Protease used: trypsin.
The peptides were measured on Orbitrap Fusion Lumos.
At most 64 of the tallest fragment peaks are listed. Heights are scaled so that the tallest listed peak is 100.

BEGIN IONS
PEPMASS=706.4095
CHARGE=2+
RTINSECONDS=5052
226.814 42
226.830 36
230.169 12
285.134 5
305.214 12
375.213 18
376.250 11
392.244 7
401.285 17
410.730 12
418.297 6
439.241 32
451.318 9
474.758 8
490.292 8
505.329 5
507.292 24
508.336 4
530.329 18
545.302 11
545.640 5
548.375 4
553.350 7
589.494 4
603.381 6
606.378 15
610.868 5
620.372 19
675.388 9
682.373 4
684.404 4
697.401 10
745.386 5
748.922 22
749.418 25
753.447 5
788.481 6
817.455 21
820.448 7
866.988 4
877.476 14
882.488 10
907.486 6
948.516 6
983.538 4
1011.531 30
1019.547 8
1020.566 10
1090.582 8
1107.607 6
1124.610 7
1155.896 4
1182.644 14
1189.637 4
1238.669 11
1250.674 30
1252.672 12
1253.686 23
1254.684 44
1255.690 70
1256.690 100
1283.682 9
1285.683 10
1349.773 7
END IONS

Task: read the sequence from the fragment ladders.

Neutral mass 1410.804 Da (precursor m/z 706.4095, 2+).

Starting from water plus a proton (19.018), the y series reads from the C-terminus:
y? 401.285: +382.267 = a stretch that the mass alone does not identify
y? 530.329: +129.044 = E
y? 907.486: +377.157 = a stretch that the mass alone does not identify
y? 1020.566: +113.080 = L/I
How far from the last y ion to MH+? 391.25 = S with the terminal +304.21

The b ladder begins at 1.007 (a proton) and is read from the N-terminus:
b1 392.244: +391.237 = S with the terminal +304.21
b2 505.329: +113.085 = L/I
b3 606.378: +101.049 = T
b4 753.447: +147.069 = F
b5 882.488: +129.041 = E
b6 1011.531: +129.043 = E
b7 1124.610: +113.079 = L/I
From the final b ion to the full peptide (MH+, water subtracted): 269.19 = possibly L/I + R

Combined: (+304.21)-SLTFEEL[269.19 Da]. These steps give only the mass of each gap. I and L are not distinguished.

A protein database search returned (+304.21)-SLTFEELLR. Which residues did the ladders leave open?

The gap of 269.19 is LR, calculated 269.185.
Its calculated mass is 1410.804 Da, and the precursor gives 1410.804.

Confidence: 99%
Peak identities: 1011.531 -> b_6 | 530.329 -> y_4 | 401.285 -> y_3 | 606.378 -> b_3 | 305.214 -> cleaved tag | 882.488 -> b_5 | 1020.566 -> y_8 | 697.401 -> precursor-H2O^2 | 392.244 -> b_1 | 1124.610 -> b_7 | 907.486 -> y_7 | 753.447 -> b_4 | 505.329 -> b_2 | 983.538 -> a_6